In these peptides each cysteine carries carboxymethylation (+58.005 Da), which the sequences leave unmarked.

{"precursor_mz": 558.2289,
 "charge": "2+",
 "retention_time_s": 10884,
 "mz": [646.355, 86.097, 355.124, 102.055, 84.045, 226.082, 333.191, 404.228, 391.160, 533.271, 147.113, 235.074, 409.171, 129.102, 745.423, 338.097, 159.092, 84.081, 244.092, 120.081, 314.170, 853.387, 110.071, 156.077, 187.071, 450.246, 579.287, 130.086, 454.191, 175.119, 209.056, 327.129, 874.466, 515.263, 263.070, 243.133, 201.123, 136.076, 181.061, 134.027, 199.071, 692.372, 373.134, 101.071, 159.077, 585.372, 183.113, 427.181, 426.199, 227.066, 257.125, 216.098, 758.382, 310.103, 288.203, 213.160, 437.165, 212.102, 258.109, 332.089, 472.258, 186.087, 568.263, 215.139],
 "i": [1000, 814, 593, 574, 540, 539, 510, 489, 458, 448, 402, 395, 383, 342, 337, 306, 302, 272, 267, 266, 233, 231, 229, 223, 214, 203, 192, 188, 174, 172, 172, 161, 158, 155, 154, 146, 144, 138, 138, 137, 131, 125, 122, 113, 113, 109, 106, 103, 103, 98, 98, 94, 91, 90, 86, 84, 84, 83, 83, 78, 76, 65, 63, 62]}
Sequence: TCCLEGAFR (secure, 99%)
Modifications: only the fixed ones; Formula: C45H70N12O17S2; Calculated monoisotopic mass: 1114.4423 Da; Precursor error: +0.8 ppm; Intensity explained: 24%; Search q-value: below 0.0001; Precursor neutral mass: 1114.443 Da; Residues the ladder does not order: T1-C2, G6-F8
Ion assignments: 84.045 E-H2O immonium, 86.097 L/I immonium, 102.055 E immonium, 120.081 F immonium, 175.119 y1, 235.074 a2, 263.070 b2, 450.246 y4, 579.287 y5, 692.372 y6, 853.387 y7

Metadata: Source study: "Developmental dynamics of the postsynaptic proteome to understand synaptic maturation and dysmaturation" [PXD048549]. Organisms in this study: Callithrix jacchus and Mus musculus. Sample conditions: health: normal; time: adult; extract: postsynaptic density fraction. Enzyme: trypsin. How were the spectra acquired? On Q Exactive HF-X, using HCD.